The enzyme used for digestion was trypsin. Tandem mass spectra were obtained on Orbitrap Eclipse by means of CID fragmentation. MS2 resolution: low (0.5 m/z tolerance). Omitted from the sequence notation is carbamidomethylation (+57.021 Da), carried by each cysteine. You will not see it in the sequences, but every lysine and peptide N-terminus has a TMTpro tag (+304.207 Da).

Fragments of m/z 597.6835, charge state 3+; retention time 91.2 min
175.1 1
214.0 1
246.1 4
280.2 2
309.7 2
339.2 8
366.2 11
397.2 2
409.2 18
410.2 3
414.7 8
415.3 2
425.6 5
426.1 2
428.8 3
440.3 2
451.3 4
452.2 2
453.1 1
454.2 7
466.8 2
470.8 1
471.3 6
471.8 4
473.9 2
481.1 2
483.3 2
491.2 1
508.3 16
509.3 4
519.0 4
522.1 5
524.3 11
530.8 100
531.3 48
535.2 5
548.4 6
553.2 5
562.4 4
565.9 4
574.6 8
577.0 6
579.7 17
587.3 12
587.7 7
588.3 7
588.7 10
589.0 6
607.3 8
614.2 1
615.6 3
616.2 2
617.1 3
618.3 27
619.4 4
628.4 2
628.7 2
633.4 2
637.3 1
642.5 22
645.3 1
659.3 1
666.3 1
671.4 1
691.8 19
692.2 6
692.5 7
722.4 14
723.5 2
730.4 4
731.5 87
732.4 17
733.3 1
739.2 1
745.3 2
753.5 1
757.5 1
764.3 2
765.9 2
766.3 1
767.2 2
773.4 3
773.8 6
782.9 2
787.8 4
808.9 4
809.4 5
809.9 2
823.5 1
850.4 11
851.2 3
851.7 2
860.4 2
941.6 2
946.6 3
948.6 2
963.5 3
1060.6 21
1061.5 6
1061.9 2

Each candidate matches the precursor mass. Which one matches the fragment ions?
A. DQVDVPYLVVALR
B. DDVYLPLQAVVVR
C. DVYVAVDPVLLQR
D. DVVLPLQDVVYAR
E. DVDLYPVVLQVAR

Option: D; peptide: DVVLPLQDVVYAR.

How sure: near certain
Fragment annotation: 246.1: y2; 366.2: b4(2+); 409.2: y3; 410.2: y3 13C; 414.7: b5(2+); 471.3: b6(2+); 508.3: y4; 509.3: y4 13C; 530.8: y9(2+); 587.3: y10(2+); 607.3: y5; 618.3: b3; 619.4: b3 13C; 642.5: b9(2+); 691.8: b10(2+); 722.4: y6; 723.5: y6 13C; 731.5: b4; 732.4: b4 13C; 850.4: y7; 963.5: y8; 1060.6: y9; 1061.5: y9 13C